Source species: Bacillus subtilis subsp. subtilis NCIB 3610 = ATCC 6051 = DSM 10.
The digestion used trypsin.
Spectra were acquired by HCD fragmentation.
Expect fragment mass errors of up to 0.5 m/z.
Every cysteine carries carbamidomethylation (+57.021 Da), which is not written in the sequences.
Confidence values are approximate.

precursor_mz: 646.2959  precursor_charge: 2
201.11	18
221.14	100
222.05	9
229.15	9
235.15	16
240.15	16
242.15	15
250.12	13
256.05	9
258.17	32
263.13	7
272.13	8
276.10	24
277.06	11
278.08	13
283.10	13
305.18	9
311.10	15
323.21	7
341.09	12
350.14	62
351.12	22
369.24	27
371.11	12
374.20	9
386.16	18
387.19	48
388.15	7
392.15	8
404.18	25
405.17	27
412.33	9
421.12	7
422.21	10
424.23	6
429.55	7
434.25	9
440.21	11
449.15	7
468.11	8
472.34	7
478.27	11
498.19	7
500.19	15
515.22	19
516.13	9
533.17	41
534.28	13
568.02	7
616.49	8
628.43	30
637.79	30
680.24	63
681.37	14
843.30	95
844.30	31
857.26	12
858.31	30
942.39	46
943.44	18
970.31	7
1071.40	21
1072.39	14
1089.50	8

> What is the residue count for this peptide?
10 amino acid residues.

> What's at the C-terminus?
Lysine (K).

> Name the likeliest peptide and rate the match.
* GYEVYFEQEK: 99%

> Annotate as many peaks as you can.
b2 (221.14); y2 (276.10); b3 (350.14); b3 M+1 (351.12); y3-H2O (386.16); y3 (404.18); a4 (421.12); y6++ (422.21); b4 (449.15); y4-H2O (515.22); y4 (533.17); y4 M+1 (534.28); y5 (680.24); y5 M+1 (681.37); y6 (843.30); y6 M+1 (844.30); y7 (942.39); y7 M+1 (943.44); y8 (1071.40); y8 M+1 (1072.39)

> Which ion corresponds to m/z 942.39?
m/z 942.39 represents y7, namely the last 7 residues (VYFEQEK), charge 1+.